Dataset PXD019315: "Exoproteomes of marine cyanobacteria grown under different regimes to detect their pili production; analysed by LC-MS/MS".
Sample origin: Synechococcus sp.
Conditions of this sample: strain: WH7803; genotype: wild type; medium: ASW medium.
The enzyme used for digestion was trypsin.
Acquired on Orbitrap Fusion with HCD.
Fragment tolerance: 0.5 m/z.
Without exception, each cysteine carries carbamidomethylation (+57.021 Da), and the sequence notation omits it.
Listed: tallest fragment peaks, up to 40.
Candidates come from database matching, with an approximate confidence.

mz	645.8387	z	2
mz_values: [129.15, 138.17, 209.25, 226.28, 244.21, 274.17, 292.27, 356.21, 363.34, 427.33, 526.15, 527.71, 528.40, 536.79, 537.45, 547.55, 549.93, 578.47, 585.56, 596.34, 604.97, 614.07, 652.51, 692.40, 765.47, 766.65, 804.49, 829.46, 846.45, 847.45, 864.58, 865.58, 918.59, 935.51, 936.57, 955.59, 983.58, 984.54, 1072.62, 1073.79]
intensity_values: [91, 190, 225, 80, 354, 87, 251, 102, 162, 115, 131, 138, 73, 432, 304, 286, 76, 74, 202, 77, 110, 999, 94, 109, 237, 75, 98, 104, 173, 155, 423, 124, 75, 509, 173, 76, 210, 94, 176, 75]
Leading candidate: AM[Oxidation]HAVIDRHPK (firm)
Modifications: oxidation on M2 | Elemental formula: C55H91N19O15S | Error: -2.7 ppm | Matched intensity: 52% | From protein: Ribulose bisphosphate carboxylase large chain (rbcL, A0A2P7EFT0) | Position in protein: 288-298 | Precursor neutral mass: 1289.663 Da | Residues whose order the peaks leave open: A1-M2, R8-H9, P10-K11
What each peak is:
129.15  y1-H2O
226.28  y2-H2O
244.21  y2
356.21  b3
363.34  y3-H2O
427.33  b4
526.15  b5
536.79  y9^2+
537.45  y4
652.51  y5
765.47  y6
766.65  y6 13C
846.45  y7-H2O
864.58  y7
865.58  y7 13C
918.59  y8-NH3
935.51  y8
936.57  y8 13C
1072.62  y9
1073.79  y9 13C